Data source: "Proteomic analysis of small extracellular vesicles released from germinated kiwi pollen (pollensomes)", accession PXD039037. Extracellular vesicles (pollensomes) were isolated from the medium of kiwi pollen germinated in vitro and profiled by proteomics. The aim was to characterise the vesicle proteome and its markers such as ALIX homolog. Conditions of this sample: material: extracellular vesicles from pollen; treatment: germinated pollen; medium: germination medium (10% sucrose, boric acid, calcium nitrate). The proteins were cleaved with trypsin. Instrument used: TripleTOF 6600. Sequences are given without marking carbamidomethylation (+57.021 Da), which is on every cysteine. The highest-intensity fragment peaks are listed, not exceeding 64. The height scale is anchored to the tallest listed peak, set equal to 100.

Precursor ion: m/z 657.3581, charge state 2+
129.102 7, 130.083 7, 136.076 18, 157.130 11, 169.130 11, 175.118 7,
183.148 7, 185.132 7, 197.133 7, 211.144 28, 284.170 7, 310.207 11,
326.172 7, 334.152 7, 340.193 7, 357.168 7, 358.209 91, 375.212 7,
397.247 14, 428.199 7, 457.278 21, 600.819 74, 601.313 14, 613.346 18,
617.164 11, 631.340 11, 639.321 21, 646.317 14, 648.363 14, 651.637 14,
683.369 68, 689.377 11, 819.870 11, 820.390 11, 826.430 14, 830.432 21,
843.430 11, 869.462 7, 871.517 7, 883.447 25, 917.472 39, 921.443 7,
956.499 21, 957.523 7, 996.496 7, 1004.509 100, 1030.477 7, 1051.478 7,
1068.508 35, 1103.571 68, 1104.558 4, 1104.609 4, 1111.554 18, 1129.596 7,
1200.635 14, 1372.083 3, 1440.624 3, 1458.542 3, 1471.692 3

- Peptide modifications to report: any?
  Negative.

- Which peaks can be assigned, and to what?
    358.209 y4
  457.278 y5 +V
  683.369 y7 +PE
  830.432 y8 +F
  917.472 y9 +S
  1004.509 y10 +S
  1103.571 y11 +V
  1200.635 y12 +P
  600.819 y12++
  211.144 b2 +IP
  310.207 b3 +V
  397.247 b4 +S
  631.340 b6 +SF
  956.499 b9 +PEV
  129.102 y1-H2O
  613.346 b6-H2O
  183.148 a2
  648.363 precursor-H2O++
  326.172 internal PEV

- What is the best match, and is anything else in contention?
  {"IPVSSFPEVPGGK": "99%"}

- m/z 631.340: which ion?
  That peak, m/z 631.340, is b6: the first 6 residues (IPVSSF), charge 1+.

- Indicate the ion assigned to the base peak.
  The ion y10 gives the peak at m/z 1004.509; it corresponds to the last 10 residues (SSFPEVPGGK), charge 1+.

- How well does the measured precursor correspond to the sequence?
  The calculated m/z is 657.3586, so the error is -0.8 ppm.

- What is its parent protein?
  SNF1-related protein kinase regulatory subunit gamma-1-like (CEY00_Acc06312, A0A2R6RFA2), residues 44 to 56.